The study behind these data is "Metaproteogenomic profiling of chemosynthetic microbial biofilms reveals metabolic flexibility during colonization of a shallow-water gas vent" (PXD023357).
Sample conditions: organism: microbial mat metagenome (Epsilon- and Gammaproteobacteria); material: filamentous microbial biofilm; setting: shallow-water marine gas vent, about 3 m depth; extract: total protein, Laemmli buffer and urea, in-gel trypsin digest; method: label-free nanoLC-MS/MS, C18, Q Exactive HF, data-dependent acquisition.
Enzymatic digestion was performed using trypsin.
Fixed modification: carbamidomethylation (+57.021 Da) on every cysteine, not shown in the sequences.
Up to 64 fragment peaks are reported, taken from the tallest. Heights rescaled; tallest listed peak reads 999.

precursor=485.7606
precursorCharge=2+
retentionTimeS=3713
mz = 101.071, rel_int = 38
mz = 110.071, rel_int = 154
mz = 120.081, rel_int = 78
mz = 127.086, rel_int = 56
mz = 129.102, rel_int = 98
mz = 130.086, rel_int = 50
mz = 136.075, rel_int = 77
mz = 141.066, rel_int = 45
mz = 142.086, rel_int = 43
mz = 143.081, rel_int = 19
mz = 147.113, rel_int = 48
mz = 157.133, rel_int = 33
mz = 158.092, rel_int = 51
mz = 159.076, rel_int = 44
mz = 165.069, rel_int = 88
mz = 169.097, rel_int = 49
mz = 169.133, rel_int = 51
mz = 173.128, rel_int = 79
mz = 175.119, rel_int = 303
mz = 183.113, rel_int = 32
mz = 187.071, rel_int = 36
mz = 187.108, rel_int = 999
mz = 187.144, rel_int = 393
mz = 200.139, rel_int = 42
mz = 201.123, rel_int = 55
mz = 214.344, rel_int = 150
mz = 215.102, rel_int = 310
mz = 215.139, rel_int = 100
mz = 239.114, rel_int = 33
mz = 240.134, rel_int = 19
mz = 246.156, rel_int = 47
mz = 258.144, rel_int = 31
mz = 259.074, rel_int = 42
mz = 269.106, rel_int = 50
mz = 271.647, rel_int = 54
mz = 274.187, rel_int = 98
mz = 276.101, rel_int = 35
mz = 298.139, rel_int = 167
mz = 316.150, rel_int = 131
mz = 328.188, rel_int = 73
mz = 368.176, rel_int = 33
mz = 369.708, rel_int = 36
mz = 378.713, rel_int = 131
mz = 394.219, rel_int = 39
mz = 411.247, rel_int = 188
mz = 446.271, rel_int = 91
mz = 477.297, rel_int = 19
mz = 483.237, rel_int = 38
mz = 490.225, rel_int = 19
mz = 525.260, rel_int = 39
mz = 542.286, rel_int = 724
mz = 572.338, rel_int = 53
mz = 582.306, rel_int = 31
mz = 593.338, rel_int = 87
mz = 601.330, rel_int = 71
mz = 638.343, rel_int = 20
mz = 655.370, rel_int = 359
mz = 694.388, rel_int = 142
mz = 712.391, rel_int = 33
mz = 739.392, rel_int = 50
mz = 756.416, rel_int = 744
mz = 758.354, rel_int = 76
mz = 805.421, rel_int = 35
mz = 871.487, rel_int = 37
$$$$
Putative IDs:
1. DVTIMHVR | 98%
Chemical formula: C41H71N13O12S; Monoisotopic mass: 969.5066 Da; Precursor mass error: +0.1 ppm; Bonds covered: 6 of 7; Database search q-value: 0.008; Precursor neutral mass: 969.507 Da
Peak identities: 110.071 imm(H), 158.092 y1-NH3+, 173.128 int. VT-CO, 175.119 y1+, 183.113 int. VT-H2O, 187.108 a2+, 187.144 int. TI-CO, 201.123 int. VT, 215.102 b2+, 215.139 int. TI, 269.106 int. MH, 271.647 y4++, 274.187 y2+, 298.139 b3-H2O+, 316.150 b3+, 328.188 y5++, 368.176 int. MHV, 369.708 y6-H2O++, 378.713 y6++, 394.219 y3-NH3+, 411.247 y3+, 483.237 int. TIMH, 525.260 y4-NH3+, 542.286 y4+, 638.343 y5-NH3+, 655.370 y5+, 739.392 y6-NH3+, 756.416 y6+